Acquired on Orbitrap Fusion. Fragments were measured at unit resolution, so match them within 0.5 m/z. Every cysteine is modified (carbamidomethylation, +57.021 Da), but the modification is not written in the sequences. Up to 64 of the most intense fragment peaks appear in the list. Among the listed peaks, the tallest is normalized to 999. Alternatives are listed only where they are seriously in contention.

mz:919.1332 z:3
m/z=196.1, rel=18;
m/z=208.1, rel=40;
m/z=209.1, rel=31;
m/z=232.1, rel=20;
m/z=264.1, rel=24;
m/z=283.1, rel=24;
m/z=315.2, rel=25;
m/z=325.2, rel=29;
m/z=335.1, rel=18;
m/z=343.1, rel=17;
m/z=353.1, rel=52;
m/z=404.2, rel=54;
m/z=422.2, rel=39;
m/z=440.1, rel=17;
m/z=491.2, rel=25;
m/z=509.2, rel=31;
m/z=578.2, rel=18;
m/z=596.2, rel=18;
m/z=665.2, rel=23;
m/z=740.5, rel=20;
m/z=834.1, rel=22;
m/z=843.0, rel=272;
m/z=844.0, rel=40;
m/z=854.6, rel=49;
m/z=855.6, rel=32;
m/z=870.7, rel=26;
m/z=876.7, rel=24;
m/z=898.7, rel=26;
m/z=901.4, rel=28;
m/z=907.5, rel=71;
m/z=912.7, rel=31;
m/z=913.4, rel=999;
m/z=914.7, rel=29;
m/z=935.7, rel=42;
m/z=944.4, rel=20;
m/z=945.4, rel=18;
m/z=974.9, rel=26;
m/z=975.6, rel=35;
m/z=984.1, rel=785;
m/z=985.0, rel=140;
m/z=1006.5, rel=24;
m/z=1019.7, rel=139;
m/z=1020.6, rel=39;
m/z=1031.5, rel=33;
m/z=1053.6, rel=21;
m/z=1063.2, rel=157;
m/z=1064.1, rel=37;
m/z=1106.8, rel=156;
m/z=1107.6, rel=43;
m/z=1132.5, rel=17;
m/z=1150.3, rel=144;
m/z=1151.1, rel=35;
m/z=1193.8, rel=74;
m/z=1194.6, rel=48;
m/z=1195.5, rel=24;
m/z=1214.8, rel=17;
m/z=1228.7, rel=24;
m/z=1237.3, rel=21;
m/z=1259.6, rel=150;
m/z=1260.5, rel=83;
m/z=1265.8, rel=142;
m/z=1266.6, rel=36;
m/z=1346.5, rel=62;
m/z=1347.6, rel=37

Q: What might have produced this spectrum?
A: {"QPGSSSSSAPGQPSTGVAR(+10)PTVSSGPVPR(+10)": "almost certain, 99%"}

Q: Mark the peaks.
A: 208.1 -> b2-H2O+ | 264.1 -> y2-H2O+ | 283.1 -> b3+ | 353.1 -> b4-NH3+ | 843.0 -> y17++ | 913.4 -> prec-H2O+++ | 935.7 -> y19++ | 984.1 -> y20++ | 1006.5 -> y10+ | 1019.7 -> y21++ | 1063.2 -> y22++ | 1106.8 -> y23++ | 1150.3 -> y24++ | 1193.8 -> y25++ | 1237.3 -> y26++ | 1265.8 -> y27++